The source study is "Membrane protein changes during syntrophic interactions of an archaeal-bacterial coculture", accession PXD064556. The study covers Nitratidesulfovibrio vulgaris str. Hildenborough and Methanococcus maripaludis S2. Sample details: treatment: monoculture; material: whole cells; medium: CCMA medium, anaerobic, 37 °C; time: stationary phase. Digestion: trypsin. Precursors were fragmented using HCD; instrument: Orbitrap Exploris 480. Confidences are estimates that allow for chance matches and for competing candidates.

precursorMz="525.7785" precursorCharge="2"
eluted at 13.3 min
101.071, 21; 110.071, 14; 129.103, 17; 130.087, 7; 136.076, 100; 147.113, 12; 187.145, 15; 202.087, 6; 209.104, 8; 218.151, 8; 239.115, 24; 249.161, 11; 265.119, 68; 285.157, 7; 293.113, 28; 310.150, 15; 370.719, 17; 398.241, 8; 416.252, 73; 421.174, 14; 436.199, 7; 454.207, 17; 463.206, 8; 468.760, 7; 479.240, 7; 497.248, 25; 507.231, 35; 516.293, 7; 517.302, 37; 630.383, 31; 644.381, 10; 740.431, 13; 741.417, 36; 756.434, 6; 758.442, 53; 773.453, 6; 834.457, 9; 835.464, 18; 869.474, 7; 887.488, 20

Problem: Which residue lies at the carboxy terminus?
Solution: Lysine (K).

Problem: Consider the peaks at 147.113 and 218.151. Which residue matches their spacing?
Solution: They sit 71.038 apart, and that matches alanine (A) (residue mass 71.037).

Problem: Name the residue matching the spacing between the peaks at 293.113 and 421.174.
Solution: Spacing 128.061 -> glutamine (Q), residue mass 128.059.

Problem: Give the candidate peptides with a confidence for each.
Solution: YEQLTPTAK, probability 0.99

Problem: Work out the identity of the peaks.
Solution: {"147.113": "y1", "218.151": "y2", "416.252": "y4", "517.302": "y5", "630.383": "y6", "758.442": "y7", "887.488": "y8", "293.113": "b2", "421.174": "b3", "129.103": "y1-H2O", "130.087": "y1-NH3", "398.241": "y4-H2O", "740.431": "y7-H2O", "741.417": "y7-NH3", "370.719": "y7-H2O++", "869.474": "y8-H2O", "265.119": "a2", "101.071": "immonium Q", "136.076": "immonium Y"}